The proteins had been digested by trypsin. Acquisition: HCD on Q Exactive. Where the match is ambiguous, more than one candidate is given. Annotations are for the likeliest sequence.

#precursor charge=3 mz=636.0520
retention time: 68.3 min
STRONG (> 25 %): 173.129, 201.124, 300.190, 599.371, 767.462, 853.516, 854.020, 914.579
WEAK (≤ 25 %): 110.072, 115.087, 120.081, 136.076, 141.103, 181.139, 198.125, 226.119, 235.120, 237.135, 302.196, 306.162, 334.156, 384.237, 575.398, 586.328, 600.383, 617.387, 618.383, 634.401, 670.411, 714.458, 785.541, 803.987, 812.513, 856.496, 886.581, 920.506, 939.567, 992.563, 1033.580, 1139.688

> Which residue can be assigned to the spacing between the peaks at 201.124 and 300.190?
For a gap of 99.066, the match is valine (V), with residue mass 99.068.

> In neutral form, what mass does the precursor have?
1905.134 Da, from (m/z − 1.00728) × 3.

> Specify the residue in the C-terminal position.
Arginine, R.

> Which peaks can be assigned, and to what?
181.139: y1 +R[Label:13C(6)]
599.371: y5
670.411: y6 +A
767.462: y7 +P
384.237: y7^2+
992.563: y9 +PQ
803.987: y14^2+
853.516: y15^2+ +V
201.124: b2 +SI
300.190: b3 +V
575.398: b5 +IR[Label:13C(6)]
785.541: b7 +PL
914.579: b8 +E
1139.688: b10 +PQ
173.129: a2
886.581: a8
198.125: int(PQ-CO)
226.119: int(PQ)
235.120: int(PH)
110.072: H immonium
854.020: y15^2+ 13C

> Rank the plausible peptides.
SIVIR[Label:13C(6)]PLEPQPAPHLAR[Label:13C(6)]
Match confidence: near certain

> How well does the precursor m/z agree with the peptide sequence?
theoretical_mz=636.0523; error=-0.5 ppm.

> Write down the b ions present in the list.
b2, b3, b5, b7, b8 and b10.

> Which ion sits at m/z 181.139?
At m/z 181.139: y1, corresponding to the last residue (R), charge 1+.